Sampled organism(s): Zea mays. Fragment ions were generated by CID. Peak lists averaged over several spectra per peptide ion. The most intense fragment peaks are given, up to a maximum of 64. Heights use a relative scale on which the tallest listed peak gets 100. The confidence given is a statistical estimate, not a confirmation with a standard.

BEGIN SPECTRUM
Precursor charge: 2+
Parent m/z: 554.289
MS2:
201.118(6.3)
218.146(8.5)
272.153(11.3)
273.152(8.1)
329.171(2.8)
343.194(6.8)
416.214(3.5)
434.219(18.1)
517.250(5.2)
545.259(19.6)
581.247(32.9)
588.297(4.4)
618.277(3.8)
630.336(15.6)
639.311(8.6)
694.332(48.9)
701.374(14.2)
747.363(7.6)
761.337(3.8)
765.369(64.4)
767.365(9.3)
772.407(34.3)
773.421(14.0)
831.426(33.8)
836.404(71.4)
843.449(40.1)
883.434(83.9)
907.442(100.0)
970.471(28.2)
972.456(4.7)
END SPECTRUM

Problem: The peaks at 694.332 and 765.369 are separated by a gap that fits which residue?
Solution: With a residue mass of 71.037, alanine (A) matches the gap of 71.037.

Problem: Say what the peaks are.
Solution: {"y2 +AK": 218.146, "y4 +SE": 434.219, "y5 +M[+15.9949]": 581.247, "y6 +L": 694.332, "y7 +A": 765.369, "y8 +A": 836.404, "y9 +A": 907.442, "b2 +SL": 201.118, "b3 +A": 272.153, "b4 +A": 343.194, "y3-H2O": 329.171, "y4-H2O": 416.214, "y5-CH4SO": 517.250, "y6-CH4SO": 630.336, "y7-CH4SO": 701.374, "y7-H2O": 747.363, "y8-CH4SO": 772.407, "y9-CH4SO": 843.449, "y8-CH4SO M+1": 773.421}

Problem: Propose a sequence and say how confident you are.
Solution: SLAAALM[+15.9949]SEAK 0.99

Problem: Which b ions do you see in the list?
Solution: b2, b3 and b4.

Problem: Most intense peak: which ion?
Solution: m/z 907.442 = y9; the last 9 residues (AAALMSEAK), charge 1+.

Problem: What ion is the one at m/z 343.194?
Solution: At m/z 343.194: b4, corresponding to the first 4 residues (SLAA), charge 1+.